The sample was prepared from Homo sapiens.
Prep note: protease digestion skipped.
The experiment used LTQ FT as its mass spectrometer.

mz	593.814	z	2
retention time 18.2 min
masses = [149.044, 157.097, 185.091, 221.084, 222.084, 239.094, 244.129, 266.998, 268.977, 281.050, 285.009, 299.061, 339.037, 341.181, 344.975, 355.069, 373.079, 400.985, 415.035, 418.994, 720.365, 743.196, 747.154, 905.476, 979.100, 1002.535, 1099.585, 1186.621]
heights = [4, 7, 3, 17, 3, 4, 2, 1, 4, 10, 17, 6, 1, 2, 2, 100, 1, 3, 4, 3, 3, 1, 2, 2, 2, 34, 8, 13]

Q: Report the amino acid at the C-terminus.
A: Glutamine, Q.

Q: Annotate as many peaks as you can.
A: y2 +PQ = 244.13 | y3 +P = 341.18 | y7 = 720.37 | y9 +GK = 905.48 | y10 +P = 1002.54 | y11 +P = 1099.59 | b2 +SP = 185.09 | a2 = 157.10 | p = 1186.62

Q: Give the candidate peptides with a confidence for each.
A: SPPGKPQGPPPQ
ID confidence: confident, 99%